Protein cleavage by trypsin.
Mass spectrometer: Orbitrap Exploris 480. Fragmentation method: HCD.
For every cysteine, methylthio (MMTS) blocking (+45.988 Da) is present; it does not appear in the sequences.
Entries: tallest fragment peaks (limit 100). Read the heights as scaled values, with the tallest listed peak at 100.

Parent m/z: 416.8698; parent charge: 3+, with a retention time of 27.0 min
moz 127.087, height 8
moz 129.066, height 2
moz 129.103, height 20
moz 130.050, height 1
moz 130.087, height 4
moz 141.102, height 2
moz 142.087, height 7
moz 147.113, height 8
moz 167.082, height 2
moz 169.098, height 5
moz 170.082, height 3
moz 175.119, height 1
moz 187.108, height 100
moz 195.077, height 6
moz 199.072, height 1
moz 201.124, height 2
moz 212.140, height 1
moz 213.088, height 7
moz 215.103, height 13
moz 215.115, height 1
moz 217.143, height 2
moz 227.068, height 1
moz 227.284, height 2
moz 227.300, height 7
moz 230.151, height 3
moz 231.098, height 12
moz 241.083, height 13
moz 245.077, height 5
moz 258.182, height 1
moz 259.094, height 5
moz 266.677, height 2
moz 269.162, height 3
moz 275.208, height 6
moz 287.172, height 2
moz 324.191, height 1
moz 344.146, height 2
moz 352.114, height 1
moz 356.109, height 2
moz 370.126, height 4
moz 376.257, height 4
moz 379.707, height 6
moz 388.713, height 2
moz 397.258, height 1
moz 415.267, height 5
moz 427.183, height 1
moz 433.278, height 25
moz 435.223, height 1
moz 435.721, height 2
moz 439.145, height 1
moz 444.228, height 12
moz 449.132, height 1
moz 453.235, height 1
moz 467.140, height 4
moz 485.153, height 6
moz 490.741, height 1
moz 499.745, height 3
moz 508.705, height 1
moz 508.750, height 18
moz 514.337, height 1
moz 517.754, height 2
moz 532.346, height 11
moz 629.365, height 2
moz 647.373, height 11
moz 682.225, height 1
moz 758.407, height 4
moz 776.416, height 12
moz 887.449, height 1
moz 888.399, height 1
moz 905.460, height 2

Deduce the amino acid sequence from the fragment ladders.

At charge 3+, a precursor m/z of 416.8698 gives a neutral mass of 1247.588 Da.

Series: y; read from: C-terminus; start: water plus a proton (19.018):
y1 147.113: +128.095 = K
y2 275.208: +128.095 = K
y3 376.257: +101.049 = T
y4 433.278: +57.021 = G
y5 532.346: +99.068 = V
y6 647.373: +115.027 = D
y7 776.416: +129.043 = E
y8 905.460: +129.044 = E
From the final y ion to the whole peptide (MH+): 343.13 = a stretch that the mass alone does not identify

The b ladder begins at 1.007 (a proton) and is read from the N-terminus:
b2 215.103: +214.096 = a gap (could be D + V, in either order)
b3 344.146: +129.043 = E

So far the sequence reads [214.096 Da]EEEDVGTKK, with masses in place of the unread parts.

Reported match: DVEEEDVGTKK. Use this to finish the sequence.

The gap of 214.096 is DV, calculated 214.095.
Whole peptide: calculated 1247.588 Da, measured 1247.588.

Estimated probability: 0.99
Peak assignments: {"129.10": "y1-H2O", "130.09": "y1-NH3", "147.11": "y1", "187.11": "a2", "212.14": "int. TK-H2O", "215.10": "b2", "217.14": "y4++", "227.07": "int. ED-H2O", "230.15": "int. TK", "231.10": "int. EE-CO", "241.08": "int. EE-H2O", "245.08": "int. ED", "258.18": "y2-NH3", "259.09": "int. EE", "266.68": "y5++", "269.16": "int. GTK-H2O", "275.21": "y2", "287.17": "int. GTK", "324.19": "y6++", "344.15": "b3", "376.26": "y3", "379.71": "y7-H2O++", "388.71": "y7++", "415.27": "y4-H2O", "433.28": "y4", "444.23": "y8-H2O++", "453.24": "y8++", "508.75": "y9-H2O++", "514.34": "y5-H2O", "517.75": "y9++", "532.35": "y5", "629.37": "y6-H2O", "647.37": "y6", "758.41": "y7-H2O", "776.42": "y7", "887.45": "y8-H2O", "905.46": "y8"}